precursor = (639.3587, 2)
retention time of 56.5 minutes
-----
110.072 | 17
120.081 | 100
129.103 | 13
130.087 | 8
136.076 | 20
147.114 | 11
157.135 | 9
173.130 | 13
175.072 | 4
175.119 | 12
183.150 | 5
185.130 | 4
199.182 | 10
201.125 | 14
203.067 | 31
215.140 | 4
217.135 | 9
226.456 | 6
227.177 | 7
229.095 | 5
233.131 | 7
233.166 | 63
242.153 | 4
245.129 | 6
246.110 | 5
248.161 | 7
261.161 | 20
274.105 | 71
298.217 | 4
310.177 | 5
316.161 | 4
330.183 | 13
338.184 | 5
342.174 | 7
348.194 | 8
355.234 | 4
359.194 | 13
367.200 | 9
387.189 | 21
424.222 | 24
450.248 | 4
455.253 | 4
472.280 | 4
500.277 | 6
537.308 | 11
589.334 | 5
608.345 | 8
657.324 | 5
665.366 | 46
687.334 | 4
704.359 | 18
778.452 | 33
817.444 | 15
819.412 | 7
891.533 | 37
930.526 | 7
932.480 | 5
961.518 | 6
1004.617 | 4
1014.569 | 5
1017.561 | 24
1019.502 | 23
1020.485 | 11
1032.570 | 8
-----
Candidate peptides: {"SDAILLGAIGGYK": "99%"}
PTMs: none; Calculated mass: 1276.7027 Da; Mass error: +0.1 ppm; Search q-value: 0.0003; Neutral mass: 1276.703 Da; Residues whose order the peaks leave open: S1-D2
Ion assignments:
-----
110.072 | 17 unknown
120.081 | 100 unknown
129.103 | 13 y1-H2O
130.087 | 8 y1-NH3
136.076 | 20 Imm-Y
147.114 | 11 y1
157.135 | 9 unknown
173.130 | 13 unknown
175.072 | 4 a2
175.119 | 12 unknown
183.150 | 5 unknown
185.130 | 4 unknown
199.182 | 10 unknown
201.125 | 14 unknown
203.067 | 31 b2
215.140 | 4 unknown
217.135 | 9 unknown
226.456 | 6 unknown
227.177 | 7 unknown
229.095 | 5 unknown
233.131 | 7 unknown
233.166 | 63 unknown
242.153 | 4 internal LGA
245.129 | 6 unknown
246.110 | 5 a3
248.161 | 7 unknown
261.161 | 20 unknown
274.105 | 71 b3
298.217 | 4 internal AIL
310.177 | 5 y2
316.161 | 4 unknown
330.183 | 13 unknown
338.184 | 5 unknown
342.174 | 7 unknown
348.194 | 8 unknown
355.234 | 4 internal LLGA
359.194 | 13 a4
367.200 | 9 y3
387.189 | 21 b4
424.222 | 24 y4
450.248 | 4 unknown
455.253 | 4 unknown
472.280 | 4 a5
500.277 | 6 b5
537.308 | 11 y5
589.334 | 5 unknown
608.345 | 8 y6
657.324 | 5 unknown
665.366 | 46 y7
687.334 | 4 unknown
704.359 | 18 unknown
778.452 | 33 y8
817.444 | 15 unknown
819.412 | 7 unknown
891.533 | 37 y9
930.526 | 7 unknown
932.480 | 5 unknown
961.518 | 6 unknown
1004.617 | 4 y10
1014.569 | 5 unknown
1017.561 | 24 unknown
1019.502 | 23 unknown
1020.485 | 11 unknown
1032.570 | 8 unknown
-----

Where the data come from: Proteins were digested with trypsin. Fragmented using HCD.